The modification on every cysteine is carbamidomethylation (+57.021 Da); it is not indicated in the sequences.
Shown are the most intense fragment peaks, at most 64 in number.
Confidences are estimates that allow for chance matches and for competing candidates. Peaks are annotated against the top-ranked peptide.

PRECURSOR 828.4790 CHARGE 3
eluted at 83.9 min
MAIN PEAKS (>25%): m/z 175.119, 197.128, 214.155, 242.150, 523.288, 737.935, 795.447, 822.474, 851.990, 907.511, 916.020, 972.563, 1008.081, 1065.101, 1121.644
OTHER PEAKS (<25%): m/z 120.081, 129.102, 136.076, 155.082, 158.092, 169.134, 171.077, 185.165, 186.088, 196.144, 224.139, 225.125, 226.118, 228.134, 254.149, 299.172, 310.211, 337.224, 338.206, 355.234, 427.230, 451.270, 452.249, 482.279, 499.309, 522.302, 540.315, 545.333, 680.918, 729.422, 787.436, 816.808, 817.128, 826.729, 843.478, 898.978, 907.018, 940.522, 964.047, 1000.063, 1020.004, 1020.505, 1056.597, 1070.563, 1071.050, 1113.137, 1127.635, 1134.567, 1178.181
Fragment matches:
y20^2: 1065.101
y21^2: 1121.644
y17^2: 916.020
y18^2: 972.563
y14^2: 737.935
a2: 214.155
y16^2: 851.990
b5-NH3: 523.288
b2: 242.150
y19^2: 1008.081
precursor-H2O^3: 822.474
y15^2: 795.447
y17-NH3^2: 907.511
y1: 175.119
b2-H2O: 224.139
int INA: 299.172
b3: 355.234
y20-NH3^2: 1056.597
b4-NH3: 452.249
int IN: 228.134
y17-H2O^2: 907.018
b3-NH3: 338.206
int NA: 186.088
b3-H2O: 337.224
y21-NH3^2: 1113.137
y18-NH3^2: 964.047
int NALQ: 427.230
b5-H2O: 522.302
y16-NH3^2: 843.478
y10^2: 545.333
b4-H2O: 451.270
int VLP: 310.211
b5: 540.315
y22^2: 1178.181
y4: 499.309
b2-NH3: 225.125
y13^2: 680.918
y14-NH3^2: 729.422
y1-NH3: 158.092
y4-NH3: 482.279
Suggested sequence: QLINALQIN[Deamidated]NTAVGHALVLPARR
Probability correct: 0.95
Modified residues: deamidation on N9
Calculated mass: 2482.4132 Da
Mass error: +0.8 ppm
Backbone bonds with an ion: 13 of 22
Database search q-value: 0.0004
Protein: Collagen alpha-3(VI) chain (Col6a3, E9PWQ3)
Location: 2547-2569
Organism: Mus musculus
Measured neutral mass: 2482.415 Da
Residues whose order the peaks leave open: T11-V13, G14-L19, P20-R22

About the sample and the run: The sample was taken from Mus musculus. Sample conditions: material: extracellular matrix deposited by neonatal dermal fibroblasts; genotype: Spag17 heterozygous; extract: decellularized matrix, urea solubilized, deglycosylated, Lys-C/trypsin digest. Proteins were subjected to digestion with trypsin. The mass spectrometer was LTQ Orbitrap Velos.